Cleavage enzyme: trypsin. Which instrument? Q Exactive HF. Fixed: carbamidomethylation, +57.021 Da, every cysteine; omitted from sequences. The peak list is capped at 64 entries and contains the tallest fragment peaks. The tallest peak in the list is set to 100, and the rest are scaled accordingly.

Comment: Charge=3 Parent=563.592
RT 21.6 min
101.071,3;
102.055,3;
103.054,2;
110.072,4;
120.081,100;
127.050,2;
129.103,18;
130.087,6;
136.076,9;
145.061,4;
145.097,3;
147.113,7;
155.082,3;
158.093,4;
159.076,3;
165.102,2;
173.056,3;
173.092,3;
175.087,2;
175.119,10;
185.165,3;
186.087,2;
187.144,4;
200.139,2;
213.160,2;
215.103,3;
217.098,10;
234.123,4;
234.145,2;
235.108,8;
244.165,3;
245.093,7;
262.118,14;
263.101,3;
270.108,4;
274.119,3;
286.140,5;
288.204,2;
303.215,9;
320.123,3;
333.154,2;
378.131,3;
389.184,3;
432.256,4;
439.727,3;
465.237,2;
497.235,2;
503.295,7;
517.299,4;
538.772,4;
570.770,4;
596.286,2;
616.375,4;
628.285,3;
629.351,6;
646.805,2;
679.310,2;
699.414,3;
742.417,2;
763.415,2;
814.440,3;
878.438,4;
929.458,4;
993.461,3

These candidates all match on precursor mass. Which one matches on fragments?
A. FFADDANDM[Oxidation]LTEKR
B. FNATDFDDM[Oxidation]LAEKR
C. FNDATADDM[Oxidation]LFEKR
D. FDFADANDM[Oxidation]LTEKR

B - FNATDFDDM[Oxidation]LAEKR. For the b and y ions, the match counts are 3 for A, 14 for B, 5 for C and 4 for D.

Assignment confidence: 99%
Peak assignments: 120.081 = imm F, 262.118 = b2, 175.119 = y1, 303.215 = y2, 235.108 = internal-DF-CO, 245.093 = b2-NH3, 503.295 = y4, 158.093 = y1-NH3, 432.256 = y3, 538.772 = y9-CH4SO^2, 570.770 = y9^2, 878.438 = y7, 616.375 = y5, 234.123 = a2, 814.440 = y7-CH4SO, 155.082 = internal-AT-H2O, 699.414 = y6-CH4SO, 993.461 = y8, 102.055 = imm E, 628.285 = y10^2, 145.097 = internal-AT-CO, 378.131 = internal-DFD, 263.101 = internal-DF, 439.727 = y7^2, 173.092 = internal-AT, 186.087 = internal-NA, 465.237 = y8-CH4SO^2, 497.235 = y8^2, 596.286 = y10-CH4SO^2, 333.154 = b3, 763.415 = y6